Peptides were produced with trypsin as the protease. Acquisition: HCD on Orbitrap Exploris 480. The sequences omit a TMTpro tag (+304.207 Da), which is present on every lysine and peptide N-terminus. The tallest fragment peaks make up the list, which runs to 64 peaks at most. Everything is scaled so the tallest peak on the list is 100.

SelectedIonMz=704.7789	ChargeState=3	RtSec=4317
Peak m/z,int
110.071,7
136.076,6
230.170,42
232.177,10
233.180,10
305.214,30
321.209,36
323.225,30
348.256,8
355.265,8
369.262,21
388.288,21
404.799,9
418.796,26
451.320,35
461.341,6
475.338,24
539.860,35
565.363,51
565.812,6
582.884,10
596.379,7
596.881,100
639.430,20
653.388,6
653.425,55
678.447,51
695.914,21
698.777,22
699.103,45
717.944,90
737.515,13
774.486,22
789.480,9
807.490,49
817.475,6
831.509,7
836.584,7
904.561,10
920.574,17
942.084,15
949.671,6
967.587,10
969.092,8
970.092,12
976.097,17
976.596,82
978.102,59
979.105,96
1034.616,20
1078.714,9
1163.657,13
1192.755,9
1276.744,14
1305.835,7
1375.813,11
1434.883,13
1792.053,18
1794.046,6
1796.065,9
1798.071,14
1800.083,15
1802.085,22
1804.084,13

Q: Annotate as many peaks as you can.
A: [(451.320, "y1"), (565.363, "y2"), (678.447, "y3"), (807.490, "y4"), (920.574, "y5"), (1034.616, "y6"), (1163.657, "y7"), (1276.744, "y8"), (1375.813, "y9"), (737.515, "b1"), (369.262, "b1²⁺"), (836.584, "b2"), (418.796, "b2²⁺"), (949.671, "b3"), (475.338, "b3²⁺"), (1078.714, "b4"), (539.860, "b4²⁺"), (1192.755, "b5"), (596.881, "b5²⁺"), (1305.835, "b6"), (653.425, "b6²⁺"), (1434.883, "b7"), (717.944, "b7²⁺"), (774.486, "b8²⁺"), (831.509, "b9²⁺"), (789.480, "y4-H2O"), (698.777, "parent-H2O³⁺"), (699.103, "parent-NH3³⁺"), (305.214, "cleaved tag")]

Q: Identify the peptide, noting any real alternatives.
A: KVLENIELNK, probability 0.99

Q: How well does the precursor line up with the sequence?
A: theoretical_mz=704.7785; error=+0.6 ppm.

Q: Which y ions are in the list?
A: y1, y2, y3, y4, y5, y6, y7, y8 and y9.